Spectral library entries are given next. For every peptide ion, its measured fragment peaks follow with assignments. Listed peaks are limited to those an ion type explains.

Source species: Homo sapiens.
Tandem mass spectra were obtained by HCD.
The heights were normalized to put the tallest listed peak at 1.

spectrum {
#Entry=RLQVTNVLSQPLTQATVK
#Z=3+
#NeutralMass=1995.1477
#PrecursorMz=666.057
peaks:
712.4103;1.00 <b(6)>,
811.4790;0.97 <b(7)>,
857.5099;0.84 <y(8)>,
783.4854;0.40 <a(7)>,
647.3760;0.32 <y(6)>,
201.1239;0.23 <y(4)-17^2>,
924.5634;0.21 <b(8)>,
216.0980;0.18 <internal-TN>,
497.3210;0.18 <b(4)>,
1072.6034;0.17 <y(10)>,
183.1491;0.15 <internal-PL-28>,
406.2441;0.12 <b(7)^2>,
760.4579;0.11 <y(7)>,
968.5496;0.11 <y(9)-17>,
1139.6580;0.11 <b(10)>,
147.1128;0.10 <y(1)>,
418.2672;0.10 <y(4)>,
429.2602;0.10 <y(8)^2>,
398.2538;0.10 <b(3)>,
347.2286;0.09 <y(3)>,
198.0873;0.08 <internal-TN-18>,
993.5788;0.08 <b(9)-18>,
511.2891;0.08 <internal-PLTQA>,
1011.5919;0.08 <b(9)>,
896.5652;0.08 <a(8)>,
211.1440;0.08 <internal-PL>,
290.6819;0.07 <b(5)-18^2>,
129.1020;0.07 <y(1)-18>,
130.0860;0.07 <y(1)-17>,
580.3543;0.06 <b(5)-18>,
598.3655;0.06 <b(5)>,
684.4190;0.05 <a(6)>,
546.3229;0.05 <y(5)>,
839.4951;0.05 <y(8)-18>,
312.1924;0.05 <internal-PLT>,
1055.5865;0.04 <y(10)-17>,
1111.6569;0.03 <a(10)>,
347.7034;0.03 <b(6)-18^2>,
246.1815;0.03 <y(2)>,
469.3266;0.02 <a(4)>
}
Estimated confidence: 99%

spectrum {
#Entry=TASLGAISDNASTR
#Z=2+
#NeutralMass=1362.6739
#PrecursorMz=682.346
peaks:
750.3394;1.00 <y(7)>,
991.4829;0.72 <y(10)>,
863.4236;0.61 <y(8)>,
242.1141;0.28 <b(3)-18>,
934.4619;0.28 <y(9)>,
483.2577;0.25 <b(6)-18>,
663.3067;0.23 <y(6)>,
355.1978;0.20 <b(4)-18>,
548.2801;0.19 <y(5)>,
260.1246;0.17 <b(3)>,
173.0926;0.16 <b(2)>,
145.0976;0.13 <a(2)>,
501.2677;0.12 <b(6)>,
363.1997;0.10 <y(3)>,
412.2195;0.10 <b(5)-18>,
329.1824;0.09 <internal-ASLG>,
173.1287;0.09 <internal-SL-28>,
596.3444;0.09 <b(7)-18>,
242.1501;0.08 <internal-LGA>,
1104.5667;0.07 <y(11)>,
1191.6044;0.07 <y(12)>,
201.1238;0.06 <internal-SL>,
614.3548;0.06 <b(7)>,
434.2383;0.05 <y(4)>,
258.1450;0.05 <internal-SLG>,
345.2151;0.05 <a(4)>,
430.2303;0.05 <b(5)>,
175.1194;0.04 <y(1)>,
276.1672;0.04 <y(2)>,
373.2096;0.03 <b(4)>,
586.3573;0.03 <a(7)>,
240.1355;0.03 <internal-SLG-18>,
473.2737;0.02 <a(6)>,
232.1296;0.01 <a(3)>,
732.3300;0.01 <y(7)-18>,
159.0770;0.01 <internal-AS>
}
Estimated confidence: 99%